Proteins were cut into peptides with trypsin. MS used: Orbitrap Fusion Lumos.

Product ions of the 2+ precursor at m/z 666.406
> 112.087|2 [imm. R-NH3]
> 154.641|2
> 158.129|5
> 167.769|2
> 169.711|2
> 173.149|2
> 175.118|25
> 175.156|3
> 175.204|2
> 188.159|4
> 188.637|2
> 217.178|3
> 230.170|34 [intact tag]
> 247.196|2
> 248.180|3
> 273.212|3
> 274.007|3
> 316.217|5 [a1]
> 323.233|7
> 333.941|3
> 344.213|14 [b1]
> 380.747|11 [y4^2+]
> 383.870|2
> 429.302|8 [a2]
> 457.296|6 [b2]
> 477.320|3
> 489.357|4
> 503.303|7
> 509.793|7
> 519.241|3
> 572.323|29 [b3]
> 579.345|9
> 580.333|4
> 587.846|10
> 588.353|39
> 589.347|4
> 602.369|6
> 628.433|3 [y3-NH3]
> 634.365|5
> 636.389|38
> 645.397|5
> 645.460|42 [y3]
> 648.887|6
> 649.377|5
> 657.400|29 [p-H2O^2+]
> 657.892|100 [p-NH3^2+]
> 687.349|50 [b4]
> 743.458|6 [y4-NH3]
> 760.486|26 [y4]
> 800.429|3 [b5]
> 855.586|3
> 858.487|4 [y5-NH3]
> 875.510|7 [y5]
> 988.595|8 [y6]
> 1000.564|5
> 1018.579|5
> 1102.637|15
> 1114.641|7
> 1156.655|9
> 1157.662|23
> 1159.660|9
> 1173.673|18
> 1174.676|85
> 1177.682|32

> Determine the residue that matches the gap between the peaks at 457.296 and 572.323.
The residue matching the gap of 115.027 is asparagine (N) with deamidation, residue mass 115.027.

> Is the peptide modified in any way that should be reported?
Affirmative: a TMT 6/10/11-plex tag on the N-terminus, deamidation on N3 and a TMT 6/10/11-plex tag on K7.

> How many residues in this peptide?
Its length is 7 residues.

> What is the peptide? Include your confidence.
(tmt)-NLN(deam)DLRK(tmt)
P(correct): 99%